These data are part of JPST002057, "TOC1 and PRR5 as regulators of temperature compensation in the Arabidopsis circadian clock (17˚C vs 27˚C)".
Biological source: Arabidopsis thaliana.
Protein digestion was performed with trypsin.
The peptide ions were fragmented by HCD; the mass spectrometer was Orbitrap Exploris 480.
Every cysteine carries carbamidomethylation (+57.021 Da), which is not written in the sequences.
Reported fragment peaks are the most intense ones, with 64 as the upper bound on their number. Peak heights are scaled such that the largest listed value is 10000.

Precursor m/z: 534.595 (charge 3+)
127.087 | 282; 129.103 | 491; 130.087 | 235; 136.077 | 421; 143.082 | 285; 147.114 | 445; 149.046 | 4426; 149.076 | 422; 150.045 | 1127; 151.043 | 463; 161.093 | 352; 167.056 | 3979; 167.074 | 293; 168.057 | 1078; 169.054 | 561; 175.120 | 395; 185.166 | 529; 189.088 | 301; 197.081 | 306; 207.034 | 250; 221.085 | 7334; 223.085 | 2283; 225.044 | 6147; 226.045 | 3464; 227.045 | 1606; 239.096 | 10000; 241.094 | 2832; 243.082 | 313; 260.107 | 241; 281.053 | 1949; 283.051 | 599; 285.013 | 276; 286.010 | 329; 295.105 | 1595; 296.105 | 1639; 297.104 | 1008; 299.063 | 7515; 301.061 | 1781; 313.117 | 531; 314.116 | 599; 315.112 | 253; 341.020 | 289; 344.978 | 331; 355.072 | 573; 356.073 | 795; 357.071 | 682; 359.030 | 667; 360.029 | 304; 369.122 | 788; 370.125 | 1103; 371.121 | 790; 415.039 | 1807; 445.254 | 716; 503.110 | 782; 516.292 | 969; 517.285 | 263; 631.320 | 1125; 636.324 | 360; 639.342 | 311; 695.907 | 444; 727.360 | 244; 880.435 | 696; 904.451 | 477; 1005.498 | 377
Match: MQSLHTSSVDAGVNR
Posterior probability: 90%
Mods: none; Share of listed intensity explained: 6%; Bond coverage: 7 of 14; Observed mass: 1600.763 Da; Order not shown by the fragments: M1-Q2, S3-H5, S7-V9, G12-N14
Peak assignments: y1 (175.120), y4 (445.254), y5 (516.292), y6 (631.320), y9 (904.451), y10 (1005.498), b2 (260.107), y14-NH3²⁺ (727.360), b2-NH3 (243.082)